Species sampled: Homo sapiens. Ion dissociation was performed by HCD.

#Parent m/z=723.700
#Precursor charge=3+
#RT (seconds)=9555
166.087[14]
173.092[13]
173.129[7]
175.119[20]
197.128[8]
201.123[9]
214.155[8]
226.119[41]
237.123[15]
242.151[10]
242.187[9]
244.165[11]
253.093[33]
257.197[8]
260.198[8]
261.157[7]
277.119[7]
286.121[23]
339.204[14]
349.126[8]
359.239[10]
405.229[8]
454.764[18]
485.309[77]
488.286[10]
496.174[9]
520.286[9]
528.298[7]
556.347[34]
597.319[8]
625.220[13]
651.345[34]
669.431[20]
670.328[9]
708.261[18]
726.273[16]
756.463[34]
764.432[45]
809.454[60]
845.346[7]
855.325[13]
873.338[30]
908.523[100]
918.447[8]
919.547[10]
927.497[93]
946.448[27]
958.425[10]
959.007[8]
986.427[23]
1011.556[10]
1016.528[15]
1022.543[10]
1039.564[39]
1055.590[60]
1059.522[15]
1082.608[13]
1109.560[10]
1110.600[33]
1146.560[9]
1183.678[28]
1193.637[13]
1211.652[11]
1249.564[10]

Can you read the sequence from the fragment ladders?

Since the precursor at m/z 723.700 has charge 3+, its neutral mass is 2168.078 Da.

Reading the y ions from the C-terminus, with water plus a proton (19.018) as the start:
y1 175.119: +156.101 = R
y3 359.239: +184.120 = a gap that fits A + L/I (order open)
y4 488.286: +129.047 = E
y5 651.345: +163.059 = Y
y6 764.432: +113.087 = L/I
y7 927.497: +163.065 = Y
y8 1055.590: +128.093 = K
y9 1183.678: +128.088 = K
From the last y ion to the whole peptide (MH+): 985.41 = a gap, not read here

b series, N-terminal end first, starting from the mass of a proton (1.007):
b2 253.093: +252.086 = a gap that fits D + H (order open)
b4 496.174: +243.081 = a gap that fits D + Q, or E + N, or G + W (order open)
b5 625.220: +129.046 = E
b6 726.273: +101.053 = T
b7 873.338: +147.065 = F
b8 986.427: +113.089 = L/I

Together the steps give [gap 252.086][gap 243.081]ETFLKKYLYE[gap 184.120]R, with each open stretch written as its mass. Read L as L or I.

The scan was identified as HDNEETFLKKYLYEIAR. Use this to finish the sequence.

The gap of 252.086 is HD, calculated 252.086.
The gap of 243.081 is NE, calculated 243.086.
The gap of 184.120 is IA, calculated 184.121.
Its calculated mass is 2168.090 Da, and the precursor gives 2168.078.

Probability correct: 0.90
Peak labels: {"175.12": "y1 +R", "359.24": "y3 +IA", "488.29": "y4 +E", "651.35": "y5 +Y", "764.43": "y6 +L", "927.50": "y7 +Y", "1055.59": "y8 +K", "528.30": "y8++", "1183.68": "y9 +K", "959.01": "y15++", "1016.53": "y16++ +D", "253.09": "b2 +HD", "496.17": "b4 +NE", "625.22": "b5 +E", "726.27": "b6 +T", "873.34": "b7 +F", "986.43": "b8 +L", "349.13": "b3-H2O", "708.26": "b6-H2O", "855.33": "b7-H2O", "845.35": "a7", "958.43": "a8"}